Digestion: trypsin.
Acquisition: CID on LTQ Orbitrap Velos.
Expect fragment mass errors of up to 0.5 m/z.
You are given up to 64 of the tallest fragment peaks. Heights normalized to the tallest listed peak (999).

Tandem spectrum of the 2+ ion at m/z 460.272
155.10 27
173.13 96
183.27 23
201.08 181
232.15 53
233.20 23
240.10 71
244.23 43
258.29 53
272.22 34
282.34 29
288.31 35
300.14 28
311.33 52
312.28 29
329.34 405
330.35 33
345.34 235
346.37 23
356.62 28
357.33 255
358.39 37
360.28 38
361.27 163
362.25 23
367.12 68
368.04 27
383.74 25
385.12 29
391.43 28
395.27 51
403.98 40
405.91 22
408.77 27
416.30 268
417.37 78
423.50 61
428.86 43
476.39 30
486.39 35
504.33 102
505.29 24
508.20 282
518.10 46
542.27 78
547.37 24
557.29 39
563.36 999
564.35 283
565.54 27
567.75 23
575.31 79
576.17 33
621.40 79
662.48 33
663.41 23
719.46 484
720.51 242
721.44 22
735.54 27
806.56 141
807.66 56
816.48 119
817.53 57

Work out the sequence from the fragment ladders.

The precursor m/z of 460.272 at charge 2+ translates to a neutral mass of 918.529 Da.

With water plus a proton (19.018) as the starting point, the y ladder from the C-terminus reads:
y2 288.31: +269.29 = a gap that may be L/I + R (this step gives no order)
y3 345.34: +57.03 = G
y4 416.30: +70.96 = A
y5 563.36: +147.06 = F
y6 662.48: +99.12 = V
y7 719.46: +56.98 = G
y8 806.56: +87.10 = S
What remains between the final y ion and the whole peptide (MH+)? 112.98 = L/I

From a start of one proton (1.007), the b ions read from the N-terminal end:
b2 201.08: +200.07 = a gap that may be A + E, or L/I + S, or T + V (this step gives no order)
b3 258.29: +57.21 = G
b4 357.33: +99.04 = V
b5 504.33: +147.00 = F
b6 575.31: +70.98 = A
(MH+ - H2O) less the final b ion: 326.22 = maybe Y + Y

Together the steps give LSGVFAG[gap 269.29], with each open stretch written as its mass. Any L could be I.

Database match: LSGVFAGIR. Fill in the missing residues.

The gap of 269.29 is IR, calculated 269.185.
The whole peptide comes to 918.529 Da, against 918.529 measured.

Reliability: very strong, 99%
Matched peaks:
a2 173.13
b2 201.08
b3-H2O 240.10
b3 258.29
y2 288.31
y3 345.34
b4 357.33
b4 iso1 358.39
y4 416.30
y4 iso1 417.37
b5-H2O 486.39
b5 504.33
b5 iso1 505.29
a6 547.37
b6-H2O 557.29
y5 563.36
y5 iso1 564.35
b6 575.31
b6 iso1 576.17
y6 662.48
y7 719.46
y7 iso1 720.51
y8 806.56
y8 iso1 807.66